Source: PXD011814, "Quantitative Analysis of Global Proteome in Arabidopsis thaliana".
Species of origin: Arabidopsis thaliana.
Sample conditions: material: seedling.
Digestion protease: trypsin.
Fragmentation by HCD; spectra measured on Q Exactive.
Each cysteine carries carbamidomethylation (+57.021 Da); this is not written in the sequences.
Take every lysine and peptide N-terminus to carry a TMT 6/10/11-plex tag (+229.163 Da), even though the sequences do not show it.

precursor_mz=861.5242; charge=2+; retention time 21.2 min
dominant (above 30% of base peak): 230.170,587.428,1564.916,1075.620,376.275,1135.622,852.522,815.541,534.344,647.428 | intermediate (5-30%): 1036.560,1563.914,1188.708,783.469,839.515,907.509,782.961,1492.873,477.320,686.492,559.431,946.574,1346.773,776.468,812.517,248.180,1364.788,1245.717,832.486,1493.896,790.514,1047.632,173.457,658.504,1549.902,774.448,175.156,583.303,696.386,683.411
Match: KVEMELGTK
How sure: 99%
Competing matches: nothing close
Modifications: only the fixed ones
Formula: C68[13C]12H139N14[15N]3O21S
Calculated mass: 1721.0366 Da
Mass error: -1.6 ppm
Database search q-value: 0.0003
Measured neutral mass: 1721.034 Da
Order taken from the database: none
Ion assignments:
y(1)+ +K: 376.28
y(2)+ +T: 477.32
y(3)+ +G: 534.34
y(4)+ +L: 647.43
y(5)+ +E: 776.47
y(6)+ +M: 907.51
y(7)+ +E: 1036.56
y(8)+ +V: 1135.62
b(1)+ +K: 587.43
b(2)+ +V: 686.49
b(3)+ +E: 815.54
b(4)+ +M: 946.57
b(5)+ +E: 1075.62
b(6)+ +L: 1188.71
b(7)+ +G: 1245.72
b(8)+ +T: 1346.77
a(1)+: 559.43
a(2)+: 658.50
a(5)+: 1047.63
precursor-H2O++: 852.52
tag ion: 230.17